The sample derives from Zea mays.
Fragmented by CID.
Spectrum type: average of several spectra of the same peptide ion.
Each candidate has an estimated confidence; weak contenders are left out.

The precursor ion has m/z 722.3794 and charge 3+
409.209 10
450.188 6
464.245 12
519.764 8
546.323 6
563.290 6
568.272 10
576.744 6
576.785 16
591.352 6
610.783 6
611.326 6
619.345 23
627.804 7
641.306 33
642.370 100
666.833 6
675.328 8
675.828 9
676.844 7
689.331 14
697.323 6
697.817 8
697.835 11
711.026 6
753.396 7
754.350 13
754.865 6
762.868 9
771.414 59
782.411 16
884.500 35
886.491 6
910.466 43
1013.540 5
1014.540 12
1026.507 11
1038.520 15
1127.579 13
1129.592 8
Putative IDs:
  LTGHPIYQQNELEPTTPVK [very high]
Molecular formula: C97H153N25O31
Theoretical neutral mass: 2164.1164 Da
Share of listed intensity explained: 72%
Backbone bonds with an ion: 10 of 18
Fragment matches:
642.370,y6
771.414,y7
910.466,b8
884.500,y8
641.306,b11^2
619.345,b6
782.411,b7
576.785,b10^2
1038.520,b9
689.331,b12-NH3^2
1127.579,y10
1026.507,y18^2
568.272,b10-NH3^2
409.209,b4
519.764,b9^2
753.396,y7-H2O
591.352,a6
1013.540,y9